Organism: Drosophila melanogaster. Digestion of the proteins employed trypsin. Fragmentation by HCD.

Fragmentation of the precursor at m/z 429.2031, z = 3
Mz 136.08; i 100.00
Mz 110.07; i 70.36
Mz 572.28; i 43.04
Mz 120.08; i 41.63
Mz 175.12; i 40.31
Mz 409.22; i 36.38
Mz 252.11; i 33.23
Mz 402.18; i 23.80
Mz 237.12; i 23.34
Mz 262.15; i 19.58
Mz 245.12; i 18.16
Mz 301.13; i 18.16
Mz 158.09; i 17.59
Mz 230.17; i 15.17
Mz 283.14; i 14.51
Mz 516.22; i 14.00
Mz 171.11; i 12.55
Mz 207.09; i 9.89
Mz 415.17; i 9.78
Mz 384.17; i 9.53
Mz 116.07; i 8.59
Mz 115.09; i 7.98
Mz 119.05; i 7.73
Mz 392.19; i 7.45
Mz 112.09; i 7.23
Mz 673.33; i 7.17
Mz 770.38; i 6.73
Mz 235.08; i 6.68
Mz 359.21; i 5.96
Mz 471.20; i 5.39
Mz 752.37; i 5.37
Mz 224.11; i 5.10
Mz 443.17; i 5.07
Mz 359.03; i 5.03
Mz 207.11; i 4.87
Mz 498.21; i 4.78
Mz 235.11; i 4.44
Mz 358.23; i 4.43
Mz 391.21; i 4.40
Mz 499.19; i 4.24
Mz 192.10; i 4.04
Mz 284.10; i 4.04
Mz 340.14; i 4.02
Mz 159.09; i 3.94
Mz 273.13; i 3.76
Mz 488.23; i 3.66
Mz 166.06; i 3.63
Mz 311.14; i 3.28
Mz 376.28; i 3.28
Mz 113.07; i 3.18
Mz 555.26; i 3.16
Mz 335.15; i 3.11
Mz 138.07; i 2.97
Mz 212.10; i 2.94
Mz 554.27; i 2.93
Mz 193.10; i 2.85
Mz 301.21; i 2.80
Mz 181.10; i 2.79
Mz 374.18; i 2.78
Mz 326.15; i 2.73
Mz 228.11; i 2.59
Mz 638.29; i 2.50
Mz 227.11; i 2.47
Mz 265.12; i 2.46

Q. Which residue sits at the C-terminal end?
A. Arginine, symbol R.

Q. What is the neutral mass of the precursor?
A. 1284.587 Da, i.e. (m/z − 1.00728) × 3.

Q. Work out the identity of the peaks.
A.
175.12 y1+
262.15 y2+
409.22 y3+
572.28 y4+
673.33 y5+
770.38 y6+
265.12 b2+
402.18 b3+
516.22 b4+
158.09 y1-NH3+
245.12 y2-NH3+
391.21 y3-H2O+
392.19 y3-NH3+
554.27 y4-H2O+
555.26 y4-NH3+
752.37 y6-H2O+
384.17 b3-H2O+
498.21 b4-H2O+
499.19 b4-NH3+
237.12 a2+
374.18 a3+
488.23 a4+
207.11 int. FS-CO
212.10 int. NP
224.11 int. HN-CO
235.11 int. FS
252.11 int. HN
273.13 int. YH-CO
283.14 int. YF-CO
301.13 int. YH
311.14 int. YF
415.17 int. YHN
110.07 H immonium
112.09 R-NH3 immonium
120.08 F immonium
136.08 Y immonium

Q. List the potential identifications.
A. TYHNPTYFSR
Confidence: firm, 99%

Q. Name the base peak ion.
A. m/z 136.08 is assigned as Y immonium, that is, the immonium ion of tyrosine.